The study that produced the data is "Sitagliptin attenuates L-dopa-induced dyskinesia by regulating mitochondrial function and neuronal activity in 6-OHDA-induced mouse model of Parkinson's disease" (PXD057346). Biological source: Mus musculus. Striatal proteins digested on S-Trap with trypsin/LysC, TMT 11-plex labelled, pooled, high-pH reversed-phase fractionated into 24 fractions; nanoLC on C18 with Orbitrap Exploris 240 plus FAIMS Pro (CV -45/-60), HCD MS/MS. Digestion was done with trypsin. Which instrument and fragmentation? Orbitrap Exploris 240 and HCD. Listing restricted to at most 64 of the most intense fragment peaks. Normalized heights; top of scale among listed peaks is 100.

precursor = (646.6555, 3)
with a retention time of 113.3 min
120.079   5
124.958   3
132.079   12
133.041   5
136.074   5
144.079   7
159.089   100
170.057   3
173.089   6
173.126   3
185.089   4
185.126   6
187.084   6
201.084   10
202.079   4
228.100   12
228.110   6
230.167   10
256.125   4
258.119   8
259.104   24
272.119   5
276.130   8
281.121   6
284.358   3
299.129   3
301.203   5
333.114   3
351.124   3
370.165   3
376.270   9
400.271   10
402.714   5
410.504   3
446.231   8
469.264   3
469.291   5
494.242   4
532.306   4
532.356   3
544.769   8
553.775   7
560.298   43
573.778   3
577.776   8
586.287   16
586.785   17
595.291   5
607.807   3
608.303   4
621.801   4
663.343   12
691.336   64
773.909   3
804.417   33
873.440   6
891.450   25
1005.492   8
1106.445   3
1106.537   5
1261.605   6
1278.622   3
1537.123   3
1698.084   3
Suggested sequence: [TMT6plex]-AVC[Carbamidomethyl]MLSNTTAIAEAWA - good
Observed mass: 1936.945 Da
Peptide ends: one end was not made by the enzyme
Residues whose order the peaks leave open: T9-A10, I11-A14, W15-A16
Interpreted peaks: 133.041 [imm. C(cam)], 159.089 [imm. W], 173.089 [internal-TA], 185.126 [internal-AI], 201.084 [internal-AE], 202.079 [internal-SN], 230.167 [cleaved tag], 258.119 [y2-18], 272.119 [internal-AEA], 276.130 [y2], 301.203 [b1], 400.271 [b2], 532.306 [a3], 560.298 [b3], 663.343 [a4], 691.336 [b4], 804.417 [b5], 873.440 [b6-18], 891.450 [b6], 1005.492 [b7], 1106.537 [b8], 1278.622 [b10]